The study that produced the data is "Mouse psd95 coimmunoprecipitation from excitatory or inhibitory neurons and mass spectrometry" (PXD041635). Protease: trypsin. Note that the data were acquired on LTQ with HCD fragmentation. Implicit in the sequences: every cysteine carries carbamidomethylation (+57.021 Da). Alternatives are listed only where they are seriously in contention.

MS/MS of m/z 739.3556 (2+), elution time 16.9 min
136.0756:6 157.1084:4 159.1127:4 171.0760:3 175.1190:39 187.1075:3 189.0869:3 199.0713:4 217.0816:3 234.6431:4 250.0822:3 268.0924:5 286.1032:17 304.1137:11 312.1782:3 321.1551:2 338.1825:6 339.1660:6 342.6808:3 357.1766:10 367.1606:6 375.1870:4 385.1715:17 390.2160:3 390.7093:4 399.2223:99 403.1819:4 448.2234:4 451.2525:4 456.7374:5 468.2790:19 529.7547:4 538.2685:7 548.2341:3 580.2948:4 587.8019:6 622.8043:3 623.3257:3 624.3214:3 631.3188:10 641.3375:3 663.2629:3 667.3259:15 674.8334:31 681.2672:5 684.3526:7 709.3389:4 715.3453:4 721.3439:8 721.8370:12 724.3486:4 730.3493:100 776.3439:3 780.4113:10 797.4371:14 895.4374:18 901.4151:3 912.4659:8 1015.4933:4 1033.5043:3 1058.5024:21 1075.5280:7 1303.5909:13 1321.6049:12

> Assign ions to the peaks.
y1 +R = 175.1190 | y3 +HR = 468.2790 | y5 +SE = 684.3526 | y6 +I = 797.4371 | y6^2 = 399.2223 | y7 +D = 912.4659 | y7^2 = 456.7374 | y8 +Y = 1075.5280 | y8^2 = 538.2685 | y9^2 +V = 587.8019 | y10^2 +S = 631.3188 | y11^2 +S = 674.8334 | b2 +ES = 217.0816 | b3 +S = 304.1137 | b4 +V = 403.1819 | b6 +YD = 681.2672 | b11 = 1303.5909 | y1-H2O = 157.1084 | y3-NH3 = 451.2525 | y4-NH3 = 580.2948 | y5-NH3 = 667.3259 | y6-NH3 = 780.4113 | y6-H2O^2 = 390.2160 | y6-NH3^2 = 390.7093 | y7-NH3 = 895.4374 | y7-NH3^2 = 448.2234 | y8-NH3 = 1058.5024 | y8-NH3^2 = 529.7547 | y10-NH3^2 = 622.8043 | b2-H2O = 199.0713 | b3-H2O = 286.1032 | b4-H2O = 385.1715 | b5-H2O = 548.2341 | b6-H2O = 663.2629 | b7-H2O = 776.3439 | a2 = 189.0869 | a4 = 375.1870 | parent-H2O^2 = 730.3493 | SV-CO internal = 159.1127 | SV internal = 187.1075 | imm Y = 136.0756

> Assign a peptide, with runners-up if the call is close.
ESSVYDISEHRR (99%)